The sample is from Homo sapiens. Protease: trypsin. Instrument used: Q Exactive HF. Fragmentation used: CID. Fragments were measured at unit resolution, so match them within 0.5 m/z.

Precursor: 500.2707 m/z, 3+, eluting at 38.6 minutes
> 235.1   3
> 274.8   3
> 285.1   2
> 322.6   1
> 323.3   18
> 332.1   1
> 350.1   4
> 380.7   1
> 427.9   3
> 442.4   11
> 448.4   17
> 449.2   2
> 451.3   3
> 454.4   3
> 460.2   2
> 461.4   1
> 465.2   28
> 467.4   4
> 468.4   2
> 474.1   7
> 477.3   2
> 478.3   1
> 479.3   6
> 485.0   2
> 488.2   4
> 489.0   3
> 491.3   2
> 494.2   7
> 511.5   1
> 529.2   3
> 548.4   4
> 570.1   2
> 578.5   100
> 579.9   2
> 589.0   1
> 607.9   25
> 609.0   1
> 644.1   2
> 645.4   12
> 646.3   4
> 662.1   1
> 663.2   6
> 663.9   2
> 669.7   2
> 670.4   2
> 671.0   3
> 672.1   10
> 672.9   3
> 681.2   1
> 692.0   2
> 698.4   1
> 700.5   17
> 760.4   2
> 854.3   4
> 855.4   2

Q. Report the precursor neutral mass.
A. 1497.790 Da, from (m/z − 1.00728) × 3.

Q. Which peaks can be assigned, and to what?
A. 451.3 y1 +K[TMTpro] | 548.4 y2 +P | 274.8 y2^2 | 645.4 y3 +P | 323.3 y3^2 | 760.4 y4 +D | 607.9 y8^2 | 672.1 y9^2 +Q | 448.4 y9^3 | 700.5 y10^2 +G | 285.1 b3 +VGQ | 854.3 b8 | 427.9 b8^2 | 442.4 y9-H2O^3 | 646.3 y3 iso1 | 855.4 b8 iso1

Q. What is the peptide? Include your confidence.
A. VGQGYPHDPPK[TMTpro]
Certainty: confident, 99%